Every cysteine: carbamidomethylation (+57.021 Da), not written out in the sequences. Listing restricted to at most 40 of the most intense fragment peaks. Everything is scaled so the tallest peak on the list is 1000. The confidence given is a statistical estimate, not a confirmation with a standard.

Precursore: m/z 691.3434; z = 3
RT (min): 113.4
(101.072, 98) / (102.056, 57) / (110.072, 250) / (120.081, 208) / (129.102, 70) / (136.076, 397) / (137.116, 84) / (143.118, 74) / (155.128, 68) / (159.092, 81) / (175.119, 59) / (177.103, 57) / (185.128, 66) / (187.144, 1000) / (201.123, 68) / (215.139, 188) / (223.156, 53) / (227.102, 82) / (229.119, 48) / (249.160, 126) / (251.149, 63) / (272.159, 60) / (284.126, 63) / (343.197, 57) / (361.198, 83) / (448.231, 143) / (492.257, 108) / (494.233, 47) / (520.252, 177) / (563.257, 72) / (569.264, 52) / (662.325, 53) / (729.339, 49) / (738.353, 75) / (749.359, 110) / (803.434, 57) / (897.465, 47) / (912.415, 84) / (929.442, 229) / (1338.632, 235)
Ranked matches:
1. TLGPEVHPDTIYSVDWSR (high, 99%)
Elemental formula: C93H138N24O30
Precursor error: +3.5 ppm
Protein match: Coronin-1A (CORO1A, P31146)
Annotated peaks: 187.144 a2, 136.076 Imm-Y, 110.072 Imm-H, 1338.632 y11, 929.442 y16^2, 215.139 b2, 448.231 y3, 749.359 y6, 912.415 y7, 227.102 internal PE, 159.092 Imm-W, 738.353 y12^2, 563.257 y4, 201.123 internal EV-CO, 284.126 internal GPE, 272.159 b3, 175.119 y1, 102.056 Imm-E, 662.325 y5, 729.339 y12-H2O^2, 229.119 internal EV

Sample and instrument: Biological source: Homo sapiens. Recorded for this sample: material: formalin-fixed paraffin-embedded tumor tissue; clinical group: diffuse large B-cell lymphoma; mixed: patient tumor and super-SILAC cell line standard; extract: tryptic peptides, strong anion exchange fractionation. How were the ions fragmented? By HCD.